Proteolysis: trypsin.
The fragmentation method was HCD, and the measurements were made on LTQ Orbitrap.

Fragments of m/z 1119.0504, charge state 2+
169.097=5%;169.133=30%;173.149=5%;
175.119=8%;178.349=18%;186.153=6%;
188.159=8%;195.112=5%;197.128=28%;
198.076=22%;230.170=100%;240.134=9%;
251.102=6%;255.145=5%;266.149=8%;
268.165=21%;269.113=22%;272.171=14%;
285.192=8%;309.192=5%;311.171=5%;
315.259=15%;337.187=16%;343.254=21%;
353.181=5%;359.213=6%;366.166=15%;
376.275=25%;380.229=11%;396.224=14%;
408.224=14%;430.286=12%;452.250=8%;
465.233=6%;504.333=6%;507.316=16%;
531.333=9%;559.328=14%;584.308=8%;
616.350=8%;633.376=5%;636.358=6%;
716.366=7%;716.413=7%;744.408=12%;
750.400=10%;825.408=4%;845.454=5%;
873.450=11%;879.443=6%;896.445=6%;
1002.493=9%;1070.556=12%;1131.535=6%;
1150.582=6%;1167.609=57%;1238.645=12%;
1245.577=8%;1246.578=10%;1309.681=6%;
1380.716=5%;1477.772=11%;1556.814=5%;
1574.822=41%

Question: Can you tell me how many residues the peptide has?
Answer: It contains 15 residues.

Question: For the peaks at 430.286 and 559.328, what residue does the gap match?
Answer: Here the gap is 129.042, a match for glutamate (E) with its residue mass of 129.043.

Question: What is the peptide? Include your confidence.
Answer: [+229.1629]-LSEGQEEENLENEMK[+229.1629], probability 99%

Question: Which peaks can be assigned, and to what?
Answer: 376.275 (y1), 507.316 (y2), 636.358 (y3), 750.400 (y4), 879.443 (y5), 343.254 (b1), 430.286 (b2), 559.328 (b3), 616.350 (b4), 744.408 (b5), 873.450 (b6), 1002.493 (b7), 1131.535 (b8), 1245.577 (b9), 315.259 (a1), 531.333 (a3), 716.413 (a5), 845.454 (a6), 230.170 (whole tag), 1246.578 (b9 iso1)

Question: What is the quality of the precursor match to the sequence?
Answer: theoretical_mz=1119.0540; error=-3.2 ppm.

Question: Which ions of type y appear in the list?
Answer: y1, y2, y3, y4 and y5.

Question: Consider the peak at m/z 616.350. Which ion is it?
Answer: m/z 616.350 is assigned as b4, that is, the first 4 residues (LSEG), charge 1+.

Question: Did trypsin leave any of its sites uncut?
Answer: None.